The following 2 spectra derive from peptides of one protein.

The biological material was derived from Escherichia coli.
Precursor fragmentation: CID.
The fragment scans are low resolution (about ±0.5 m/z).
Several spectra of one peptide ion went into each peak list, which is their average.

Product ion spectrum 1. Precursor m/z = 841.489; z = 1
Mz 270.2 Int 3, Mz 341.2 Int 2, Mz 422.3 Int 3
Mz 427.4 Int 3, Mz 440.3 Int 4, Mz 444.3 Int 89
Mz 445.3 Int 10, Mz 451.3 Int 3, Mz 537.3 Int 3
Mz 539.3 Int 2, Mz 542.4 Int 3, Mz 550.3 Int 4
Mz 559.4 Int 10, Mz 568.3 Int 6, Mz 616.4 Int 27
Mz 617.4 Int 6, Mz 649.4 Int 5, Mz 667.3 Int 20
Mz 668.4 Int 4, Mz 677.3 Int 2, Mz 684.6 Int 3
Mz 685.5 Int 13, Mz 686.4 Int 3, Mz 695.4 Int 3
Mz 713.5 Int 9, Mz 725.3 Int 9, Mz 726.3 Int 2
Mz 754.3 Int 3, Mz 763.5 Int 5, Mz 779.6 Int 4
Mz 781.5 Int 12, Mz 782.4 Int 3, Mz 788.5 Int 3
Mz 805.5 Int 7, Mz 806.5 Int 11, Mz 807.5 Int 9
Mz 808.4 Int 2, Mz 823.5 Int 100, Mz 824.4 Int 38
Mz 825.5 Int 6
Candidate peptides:
* KPGDAVVR, probability 99%
What each peak is: 444.3 -> y4 | 445.3 -> y4 M+1 | 451.3 -> b5-H2O | 550.3 -> b6-H2O | 559.4 -> y5 | 616.4 -> y6 | 617.4 -> y6 M+1 | 649.4 -> b7-H2O | 667.3 -> b7 | 668.4 -> b7 M+1 | 713.5 -> y7 | 823.5 -> precursor-H2O

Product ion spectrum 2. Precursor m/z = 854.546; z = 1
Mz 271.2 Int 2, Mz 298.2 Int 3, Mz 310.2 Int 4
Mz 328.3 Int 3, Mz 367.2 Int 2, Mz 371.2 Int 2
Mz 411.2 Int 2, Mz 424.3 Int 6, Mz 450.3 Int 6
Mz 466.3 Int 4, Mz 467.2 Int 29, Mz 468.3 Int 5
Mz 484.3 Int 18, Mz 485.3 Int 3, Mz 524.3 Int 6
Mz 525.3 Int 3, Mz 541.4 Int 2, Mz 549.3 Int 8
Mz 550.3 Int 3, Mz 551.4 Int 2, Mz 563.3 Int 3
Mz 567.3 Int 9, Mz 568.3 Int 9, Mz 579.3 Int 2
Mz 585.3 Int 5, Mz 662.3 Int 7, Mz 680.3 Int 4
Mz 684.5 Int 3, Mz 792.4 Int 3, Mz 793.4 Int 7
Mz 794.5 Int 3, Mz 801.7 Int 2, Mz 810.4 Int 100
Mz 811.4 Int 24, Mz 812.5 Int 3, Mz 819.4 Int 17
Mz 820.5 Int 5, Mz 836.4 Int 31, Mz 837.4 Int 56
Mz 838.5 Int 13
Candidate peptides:
* GLVTPVLR, probability 99%
What each peak is: 467.2 -> y4-NH3 | 468.3 -> y4-NH3 M+1 | 484.3 -> y4 | 485.3 -> y4 M+1 | 549.3 -> b6-H2O | 550.3 -> b6-H2O M+1 | 567.3 -> b6 or y5-H2O | 568.3 -> y5-NH3 | 836.4 -> precursor-H2O | 837.4 -> precursor-NH3

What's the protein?
Dihydrolipoyllysine-residue succinyltransferase component of 2-oxoglutarate dehydrogenase complex (sucB, P0AFG6).

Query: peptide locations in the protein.
KPGDAVVR (26-33), GLVTPVLR (278-285).

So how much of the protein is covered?
16 of 405 amino acid residues (4%).